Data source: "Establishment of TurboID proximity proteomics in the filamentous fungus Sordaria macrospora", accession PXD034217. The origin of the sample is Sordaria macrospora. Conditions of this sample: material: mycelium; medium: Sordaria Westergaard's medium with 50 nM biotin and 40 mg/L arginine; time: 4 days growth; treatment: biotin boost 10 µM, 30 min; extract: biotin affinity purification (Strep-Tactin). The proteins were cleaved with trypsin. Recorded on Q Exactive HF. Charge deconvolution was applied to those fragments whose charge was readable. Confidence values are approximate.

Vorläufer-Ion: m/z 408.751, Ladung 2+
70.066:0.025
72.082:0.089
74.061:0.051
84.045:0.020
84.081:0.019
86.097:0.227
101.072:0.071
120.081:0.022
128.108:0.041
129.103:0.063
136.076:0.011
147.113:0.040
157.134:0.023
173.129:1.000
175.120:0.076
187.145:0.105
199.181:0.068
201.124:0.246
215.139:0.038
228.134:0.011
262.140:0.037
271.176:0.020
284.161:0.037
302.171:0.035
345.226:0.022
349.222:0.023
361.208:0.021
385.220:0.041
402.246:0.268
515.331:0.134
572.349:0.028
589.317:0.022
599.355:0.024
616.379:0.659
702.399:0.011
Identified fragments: 175.120 [y1 +R], 345.226 [y3 +GL], 402.246 [y4 +G], 515.331 [y5 +L], 616.379 [y6 +T], 201.124 [b2 +TV], 302.171 [b3 +T], 271.176 [y2-NH3], 385.220 [y4-NH3], 599.355 [y6-NH3], 349.222 [y7-H2O++], 284.161 [b3-H2O], 74.061 [a1], 173.129 [a2], 187.145 [internal TL-CO], 215.139 [internal TL], 228.134 [internal LGG], 72.082 [imm. V], 86.097 [imm. L/I]
Peptide matches:
#1 TVTLGGLR, very strong
Intensity explained: 86%
Cleavages seen: 5 of 7
Protein's organism: Sordaria macrospora
Observed mass: 815.487 Da
Residues the ladder does not order: T1-V2, G6-L7